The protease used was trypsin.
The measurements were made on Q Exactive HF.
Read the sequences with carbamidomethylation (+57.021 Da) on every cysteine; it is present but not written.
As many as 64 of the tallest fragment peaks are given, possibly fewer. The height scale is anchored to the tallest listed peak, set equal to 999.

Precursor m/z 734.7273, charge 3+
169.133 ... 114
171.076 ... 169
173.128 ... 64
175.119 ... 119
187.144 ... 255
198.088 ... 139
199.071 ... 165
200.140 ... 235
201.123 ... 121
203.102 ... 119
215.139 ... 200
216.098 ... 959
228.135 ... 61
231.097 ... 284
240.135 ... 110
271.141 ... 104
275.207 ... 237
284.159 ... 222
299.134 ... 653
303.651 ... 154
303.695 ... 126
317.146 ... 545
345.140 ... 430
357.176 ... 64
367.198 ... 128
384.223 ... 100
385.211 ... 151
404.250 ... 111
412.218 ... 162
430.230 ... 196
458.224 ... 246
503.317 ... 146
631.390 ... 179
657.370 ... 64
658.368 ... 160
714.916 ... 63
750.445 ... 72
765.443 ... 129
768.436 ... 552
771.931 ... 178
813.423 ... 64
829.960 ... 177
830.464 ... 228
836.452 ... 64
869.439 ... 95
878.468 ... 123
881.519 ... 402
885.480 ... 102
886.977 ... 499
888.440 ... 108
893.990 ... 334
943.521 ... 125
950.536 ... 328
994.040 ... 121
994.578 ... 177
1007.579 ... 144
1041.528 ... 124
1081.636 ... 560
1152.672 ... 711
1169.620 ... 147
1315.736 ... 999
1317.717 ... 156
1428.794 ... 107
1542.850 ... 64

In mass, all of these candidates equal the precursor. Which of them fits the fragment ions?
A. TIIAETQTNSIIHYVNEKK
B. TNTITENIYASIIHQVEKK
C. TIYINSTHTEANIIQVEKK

Final answer: B, TNTITENIYASIIHQVEKK. b and y ions matched in the spectrum: 3 for A, 19 for B and 5 for C.

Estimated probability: 0.99
Fragment assignments:
173.128	int(SI-CO)
187.144	int(TI-CO)
198.088	b2-H2O
199.071	b2-NH3
200.140	int(NI-CO)
201.123	int(SI)
203.102	int(TE-CO)
215.139	int(TI)
216.098	b2
228.135	int(NI)
231.097	int(TE)
275.207	y2
299.134	b3-H2O
317.146	b3
345.140	int(TEN)
357.176	int(ENI)
404.250	y3
412.218	b4-H2O
430.230	b4
458.224	int(ITEN)
503.317	y4
658.368	y11 2+
714.916	y12 2+
768.436	y6
771.931	y13 2+
836.452	y14 2+
869.439	b8-H2O
878.468	y15-NH3 2+
881.519	y7
886.977	y15 2+
943.521	y16 2+
994.040	y17 2+
1081.636	y9
1152.672	y10
1315.736	y11
1542.850	y13